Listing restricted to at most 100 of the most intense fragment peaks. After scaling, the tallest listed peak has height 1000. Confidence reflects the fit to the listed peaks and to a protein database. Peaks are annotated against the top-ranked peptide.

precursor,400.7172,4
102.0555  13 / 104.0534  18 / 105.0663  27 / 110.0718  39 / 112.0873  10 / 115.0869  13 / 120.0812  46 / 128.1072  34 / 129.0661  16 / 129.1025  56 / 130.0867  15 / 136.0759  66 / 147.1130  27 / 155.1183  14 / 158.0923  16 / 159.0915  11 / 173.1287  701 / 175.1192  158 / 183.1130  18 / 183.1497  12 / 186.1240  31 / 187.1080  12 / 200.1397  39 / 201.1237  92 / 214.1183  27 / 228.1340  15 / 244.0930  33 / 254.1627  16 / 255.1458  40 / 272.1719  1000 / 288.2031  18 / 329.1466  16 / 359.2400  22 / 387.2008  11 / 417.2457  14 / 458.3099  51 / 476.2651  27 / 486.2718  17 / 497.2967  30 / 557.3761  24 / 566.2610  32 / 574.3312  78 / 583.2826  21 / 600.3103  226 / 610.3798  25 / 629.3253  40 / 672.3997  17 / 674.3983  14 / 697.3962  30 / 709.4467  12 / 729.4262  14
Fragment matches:
175.1192: y_1
497.2967: y_4
610.3798: y_5
709.4467: y_6
158.0923: y_1-NH3
110.0718: imm. H
112.0873: imm. R-NH3
159.0915: imm. W
Proposed peptide: SQGPHTPWVLGHKR, fairly high
PTMs: none; Elemental formula: C72H110N24O18; Mass error: -2.1 ppm; Bonds covered: 4 of 13; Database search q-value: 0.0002; Stretches of unproven order: S1-W8, G11-K13

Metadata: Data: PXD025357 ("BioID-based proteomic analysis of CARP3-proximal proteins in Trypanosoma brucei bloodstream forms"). Organism: Trypanosoma brucei. Experimental condition: material: cells; time: bloodstream form. Enzymatic digestion was performed using trypsin. Instrument for these spectra: Q Exactive. Note that fragments of known charge are reported as if singly charged.